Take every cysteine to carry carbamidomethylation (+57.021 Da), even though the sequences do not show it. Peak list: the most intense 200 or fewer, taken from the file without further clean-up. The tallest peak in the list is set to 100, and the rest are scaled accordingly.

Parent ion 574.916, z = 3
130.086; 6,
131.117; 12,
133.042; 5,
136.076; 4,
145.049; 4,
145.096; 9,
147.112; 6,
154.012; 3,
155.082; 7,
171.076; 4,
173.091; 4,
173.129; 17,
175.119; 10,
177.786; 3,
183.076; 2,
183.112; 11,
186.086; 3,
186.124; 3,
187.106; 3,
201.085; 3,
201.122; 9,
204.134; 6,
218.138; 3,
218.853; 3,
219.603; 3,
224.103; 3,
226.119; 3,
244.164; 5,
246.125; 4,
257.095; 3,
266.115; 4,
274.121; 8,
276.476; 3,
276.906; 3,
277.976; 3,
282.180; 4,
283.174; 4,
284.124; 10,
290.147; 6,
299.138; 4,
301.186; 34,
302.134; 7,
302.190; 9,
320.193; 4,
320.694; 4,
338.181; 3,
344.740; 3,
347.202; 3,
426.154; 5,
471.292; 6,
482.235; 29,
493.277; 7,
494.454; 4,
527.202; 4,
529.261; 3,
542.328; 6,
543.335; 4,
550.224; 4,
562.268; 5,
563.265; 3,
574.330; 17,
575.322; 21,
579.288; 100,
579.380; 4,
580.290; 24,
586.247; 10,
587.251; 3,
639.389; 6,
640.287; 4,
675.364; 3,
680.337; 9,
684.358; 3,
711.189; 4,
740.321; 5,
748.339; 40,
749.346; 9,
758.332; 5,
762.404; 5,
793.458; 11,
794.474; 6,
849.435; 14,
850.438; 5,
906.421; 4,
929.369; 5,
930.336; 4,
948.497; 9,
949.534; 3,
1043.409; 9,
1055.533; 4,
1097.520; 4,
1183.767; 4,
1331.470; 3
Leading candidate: LCQHTCENTPGSYR, probability 99%
Modifications: only the fixed ones
Chemical formula: C69H107N23O25S2
Explained intensity: 33%
Bonds covered: 8 of 13
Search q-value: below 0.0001
Protein match: Fibulin-2 (Fbln2, P37889)
Species: Mus musculus
Stretches of unproven order: L1-C2, Q3-T5, C6-E7, G11-S12
Fragment ions: 579.288 (y5) | 482.235 (y4) | 580.290 (y5 13C) | 175.119 (y1) | 680.337 (y6) | 1043.409 (b8) | 274.121 (b2) | 290.147 (y5++) | 929.369 (b7) | 426.154 (internal CQH) | 562.268 (y5-NH3) | 133.042 (C(cam) immonium) | 246.125 (a2) | 136.076 (Y immonium) | 527.202 (internal CQHT) | 640.287 (b5) | 338.181 (y2)

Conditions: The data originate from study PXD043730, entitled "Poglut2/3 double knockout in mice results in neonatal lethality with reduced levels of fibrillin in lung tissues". The sample under study is from Mus musculus. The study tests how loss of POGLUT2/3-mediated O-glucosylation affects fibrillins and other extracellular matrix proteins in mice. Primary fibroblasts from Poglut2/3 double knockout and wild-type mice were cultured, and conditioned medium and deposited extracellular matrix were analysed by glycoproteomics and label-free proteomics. Digestion protease: trypsin. Instrument and fragmentation method: Q Exactive, HCD.